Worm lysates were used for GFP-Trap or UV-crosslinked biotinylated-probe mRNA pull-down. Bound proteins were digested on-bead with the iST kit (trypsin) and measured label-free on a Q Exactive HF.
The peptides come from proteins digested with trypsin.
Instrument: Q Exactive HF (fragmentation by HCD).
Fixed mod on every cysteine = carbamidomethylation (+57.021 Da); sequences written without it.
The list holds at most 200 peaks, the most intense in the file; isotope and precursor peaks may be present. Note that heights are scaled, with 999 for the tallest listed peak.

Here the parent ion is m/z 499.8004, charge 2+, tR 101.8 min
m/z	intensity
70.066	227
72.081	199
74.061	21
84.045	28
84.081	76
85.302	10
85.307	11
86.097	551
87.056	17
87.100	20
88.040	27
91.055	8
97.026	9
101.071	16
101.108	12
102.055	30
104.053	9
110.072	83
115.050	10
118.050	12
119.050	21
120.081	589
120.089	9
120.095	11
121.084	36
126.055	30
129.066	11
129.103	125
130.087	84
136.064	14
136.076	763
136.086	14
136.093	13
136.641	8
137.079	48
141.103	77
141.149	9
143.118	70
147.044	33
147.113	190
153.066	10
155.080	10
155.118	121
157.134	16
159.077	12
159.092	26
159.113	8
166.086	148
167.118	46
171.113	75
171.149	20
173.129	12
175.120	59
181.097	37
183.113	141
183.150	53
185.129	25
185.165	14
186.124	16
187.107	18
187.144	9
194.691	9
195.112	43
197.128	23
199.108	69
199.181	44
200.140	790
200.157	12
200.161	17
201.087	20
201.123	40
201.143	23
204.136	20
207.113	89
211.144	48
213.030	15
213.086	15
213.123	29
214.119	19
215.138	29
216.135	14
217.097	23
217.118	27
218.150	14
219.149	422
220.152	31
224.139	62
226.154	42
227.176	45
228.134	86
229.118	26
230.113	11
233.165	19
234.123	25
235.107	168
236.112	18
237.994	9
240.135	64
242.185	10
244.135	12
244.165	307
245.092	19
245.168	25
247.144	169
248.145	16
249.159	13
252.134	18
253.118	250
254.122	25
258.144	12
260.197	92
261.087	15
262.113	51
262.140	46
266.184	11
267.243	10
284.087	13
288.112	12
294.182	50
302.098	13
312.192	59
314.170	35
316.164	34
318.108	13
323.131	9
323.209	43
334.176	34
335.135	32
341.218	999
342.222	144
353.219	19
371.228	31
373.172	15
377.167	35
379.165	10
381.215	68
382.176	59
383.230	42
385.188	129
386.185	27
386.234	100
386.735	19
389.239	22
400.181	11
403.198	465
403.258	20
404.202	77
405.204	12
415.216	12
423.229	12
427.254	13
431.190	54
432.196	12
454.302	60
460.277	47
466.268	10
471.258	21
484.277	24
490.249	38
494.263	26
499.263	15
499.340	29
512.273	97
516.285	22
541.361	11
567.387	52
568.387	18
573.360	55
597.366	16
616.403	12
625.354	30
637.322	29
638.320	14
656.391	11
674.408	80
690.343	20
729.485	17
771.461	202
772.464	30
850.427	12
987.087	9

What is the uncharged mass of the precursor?
That works out to 997.586 Da: (m/z − 1.00728) × 2.

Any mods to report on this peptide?
Nope.

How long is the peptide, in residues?
9 residues long.

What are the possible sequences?
* NIPTLAELK, firm

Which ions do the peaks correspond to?
200.14: a2, 86.10: imm(L/I), 70.07: imm(P), 771.46: y7, 147.11: y1, 129.10: y1-H2O, 386.23: y7 2+, 512.27: int PTLAE, 260.20: y2, 228.13: b2, 130.09: y1-NH3, 674.41: y6, 84.08: imm(K-NH3), 312.19: int IPT, 573.36: y5, 294.18: int IPT-H2O, 460.28: y4, 383.23: int PTLA, 314.17: int LAE, 371.23: y3-H2O, 772.46: y7 M+1, 102.06: imm(E), 625.35: int PTLAEL, 84.05: imm(E-H2O), 389.24: y3, 74.06: imm(T), 87.10: imm(L/I) M+1, 386.74: y7 2+ M+1, 87.06: a1, 427.25: int LAEL, 101.11: imm(K), 415.22: int TLAE, 242.19: y2-H2O

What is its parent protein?
Protein containing ALS2cr12 (ALS2CR12) signature (pals-37, B6EU63, Caenorhabditis elegans), residues 695 to 703; the same sequence is also encoded elsewhere (other genes: 1).

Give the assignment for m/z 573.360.
m/z: 573.360 | Ion: y5 | Description: the last 5 residues (LAELK), charge 1+

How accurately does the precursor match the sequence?
Error in ppm: +5.5 (calculated m/z 499.7977).

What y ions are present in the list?
y1, y2, y3, y4, y5, y6 and y7.